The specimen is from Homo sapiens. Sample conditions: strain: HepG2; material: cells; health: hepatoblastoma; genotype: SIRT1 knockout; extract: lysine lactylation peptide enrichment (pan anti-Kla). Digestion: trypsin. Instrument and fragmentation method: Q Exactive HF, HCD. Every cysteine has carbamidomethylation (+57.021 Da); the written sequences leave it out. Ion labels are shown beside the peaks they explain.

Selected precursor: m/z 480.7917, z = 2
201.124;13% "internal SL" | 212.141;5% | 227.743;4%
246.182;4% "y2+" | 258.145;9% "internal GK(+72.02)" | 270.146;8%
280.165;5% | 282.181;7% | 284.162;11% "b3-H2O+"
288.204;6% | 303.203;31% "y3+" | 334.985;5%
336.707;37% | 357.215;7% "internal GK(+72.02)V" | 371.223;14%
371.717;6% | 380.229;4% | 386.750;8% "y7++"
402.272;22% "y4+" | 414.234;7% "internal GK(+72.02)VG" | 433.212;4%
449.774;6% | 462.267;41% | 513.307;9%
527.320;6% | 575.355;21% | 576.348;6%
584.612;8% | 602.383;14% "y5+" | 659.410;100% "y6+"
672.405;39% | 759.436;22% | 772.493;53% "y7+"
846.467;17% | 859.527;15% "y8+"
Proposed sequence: TSLGK(+72.02)VGVK - 75%
Measured neutral mass: 959.569 Da